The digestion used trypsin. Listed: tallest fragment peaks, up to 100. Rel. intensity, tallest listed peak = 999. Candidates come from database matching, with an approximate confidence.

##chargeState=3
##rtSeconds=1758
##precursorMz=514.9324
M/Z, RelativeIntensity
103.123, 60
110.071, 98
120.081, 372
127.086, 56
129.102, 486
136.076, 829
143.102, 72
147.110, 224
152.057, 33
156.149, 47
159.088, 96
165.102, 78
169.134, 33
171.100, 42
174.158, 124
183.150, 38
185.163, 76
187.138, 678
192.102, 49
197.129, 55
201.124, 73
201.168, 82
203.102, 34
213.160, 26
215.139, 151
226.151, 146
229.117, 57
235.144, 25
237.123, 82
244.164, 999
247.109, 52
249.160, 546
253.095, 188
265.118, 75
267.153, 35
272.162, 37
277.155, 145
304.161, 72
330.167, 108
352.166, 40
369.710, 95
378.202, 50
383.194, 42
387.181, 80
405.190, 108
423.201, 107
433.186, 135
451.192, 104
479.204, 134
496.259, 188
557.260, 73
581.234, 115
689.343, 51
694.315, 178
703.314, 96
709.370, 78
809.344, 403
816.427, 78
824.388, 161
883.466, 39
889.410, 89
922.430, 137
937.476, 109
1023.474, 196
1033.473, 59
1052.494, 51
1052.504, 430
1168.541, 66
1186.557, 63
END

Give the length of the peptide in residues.
A total of 13 residues.

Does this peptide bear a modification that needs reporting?
No modification to report.

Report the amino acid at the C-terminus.
It is lysine (K).

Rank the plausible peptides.
IYTIDLDNVHDPK
Match probability: 99%
Close rivals: n/a

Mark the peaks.
110.071: H immonium
129.102: y1-H2O
136.076: Y immonium
147.110: y1
244.164: y2
249.160: a2
277.155: b2
330.167: internal-TID
378.202: b3
496.259: y4
709.370: y6
816.427: b7-H2O
824.388: y7
937.476: y8
1052.504: y9

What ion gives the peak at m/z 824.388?
The peak at m/z 824.388 is assigned to y7, which represents the last 7 residues (DNVHDPK), charge 1+.

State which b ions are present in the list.
b2 and b3.